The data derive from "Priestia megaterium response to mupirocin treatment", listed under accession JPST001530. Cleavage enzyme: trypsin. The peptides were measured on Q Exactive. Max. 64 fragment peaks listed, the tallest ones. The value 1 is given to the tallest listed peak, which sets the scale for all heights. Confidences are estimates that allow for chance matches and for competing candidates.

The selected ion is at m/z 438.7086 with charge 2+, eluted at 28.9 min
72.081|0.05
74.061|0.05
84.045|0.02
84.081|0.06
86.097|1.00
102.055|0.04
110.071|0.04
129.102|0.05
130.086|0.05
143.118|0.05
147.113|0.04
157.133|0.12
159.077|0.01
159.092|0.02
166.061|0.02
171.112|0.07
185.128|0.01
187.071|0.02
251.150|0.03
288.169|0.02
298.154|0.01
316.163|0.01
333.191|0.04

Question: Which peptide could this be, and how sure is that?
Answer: LGEEDWK - 90%

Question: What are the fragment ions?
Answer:
84.045: imm E-H2O
84.081: imm K-NH3
86.097: imm L/I
102.055: imm E
129.102: y1-H2O+
130.086: y1-NH3+
143.118: a2+
147.113: y1+
159.077: internal-GE-CO
159.092: imm W
171.112: b2+
187.071: internal-GE
316.163: y2-NH3+
333.191: y2+

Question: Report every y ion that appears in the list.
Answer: y1 and y2.

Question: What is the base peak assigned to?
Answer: The ion imm L/I accounts for m/z 86.097: the immonium ion of leucine or isoleucine.